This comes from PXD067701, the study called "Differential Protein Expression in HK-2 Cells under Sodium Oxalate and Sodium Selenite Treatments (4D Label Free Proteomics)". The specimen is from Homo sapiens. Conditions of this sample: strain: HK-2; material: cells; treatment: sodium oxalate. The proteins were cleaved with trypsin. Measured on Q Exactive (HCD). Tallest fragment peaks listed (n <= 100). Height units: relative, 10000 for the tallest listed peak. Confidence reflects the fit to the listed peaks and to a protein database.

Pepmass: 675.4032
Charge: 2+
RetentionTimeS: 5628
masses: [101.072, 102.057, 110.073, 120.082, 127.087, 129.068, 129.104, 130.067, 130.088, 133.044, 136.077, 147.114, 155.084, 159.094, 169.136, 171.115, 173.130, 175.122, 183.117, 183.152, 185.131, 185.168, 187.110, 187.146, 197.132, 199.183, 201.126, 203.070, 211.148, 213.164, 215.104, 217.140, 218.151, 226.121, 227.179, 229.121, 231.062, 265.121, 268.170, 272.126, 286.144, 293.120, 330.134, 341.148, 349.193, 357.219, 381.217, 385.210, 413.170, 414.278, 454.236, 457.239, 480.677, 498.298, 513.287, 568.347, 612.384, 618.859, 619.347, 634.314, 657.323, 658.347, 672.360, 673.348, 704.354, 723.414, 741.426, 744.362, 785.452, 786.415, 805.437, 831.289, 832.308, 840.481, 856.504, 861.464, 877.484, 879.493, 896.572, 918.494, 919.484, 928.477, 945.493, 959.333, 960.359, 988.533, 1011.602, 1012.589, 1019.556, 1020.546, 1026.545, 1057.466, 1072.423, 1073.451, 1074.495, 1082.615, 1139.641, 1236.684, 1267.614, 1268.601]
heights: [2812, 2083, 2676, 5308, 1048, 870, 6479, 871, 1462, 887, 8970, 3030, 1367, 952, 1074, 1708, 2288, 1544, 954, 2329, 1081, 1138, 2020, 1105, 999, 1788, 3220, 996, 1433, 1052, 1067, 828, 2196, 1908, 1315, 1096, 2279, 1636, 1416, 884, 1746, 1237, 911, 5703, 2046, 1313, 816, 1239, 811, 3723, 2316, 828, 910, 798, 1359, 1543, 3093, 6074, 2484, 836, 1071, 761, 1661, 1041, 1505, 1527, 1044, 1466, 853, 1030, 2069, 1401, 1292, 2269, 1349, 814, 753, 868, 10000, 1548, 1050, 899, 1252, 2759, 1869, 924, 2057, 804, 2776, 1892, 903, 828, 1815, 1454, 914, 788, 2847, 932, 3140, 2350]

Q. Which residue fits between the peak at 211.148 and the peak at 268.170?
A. Peak-to-peak difference 57.022; matches glycine (G), residue mass 57.021.

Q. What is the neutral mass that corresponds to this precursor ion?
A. 1348.792 Da = 2 × (m/z − 1.00728).

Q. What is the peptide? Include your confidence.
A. LPGADPELVLLGR, 99%

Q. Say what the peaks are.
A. imm(E) (102.057) | y1 (175.122) | a2 (183.152) | b2 (211.148) | b3 (268.170) | b5 (454.236) | y12++ (618.859) | y8 (896.572) | y9 (1011.602) | y10 (1082.615) | y11 (1139.641) | y12 (1236.684)

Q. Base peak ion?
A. m/z 896.572 corresponds to y8, i.e. the last 8 residues (PELVLLGR), charge 1+.

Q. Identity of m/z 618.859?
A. mz=618.859; ion=y12++; description=the last 12 residues (PGADPELVLLGR), charge 2+

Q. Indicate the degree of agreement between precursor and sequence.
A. The deviation from the calculated m/z of 675.3930 is +15.1 ppm.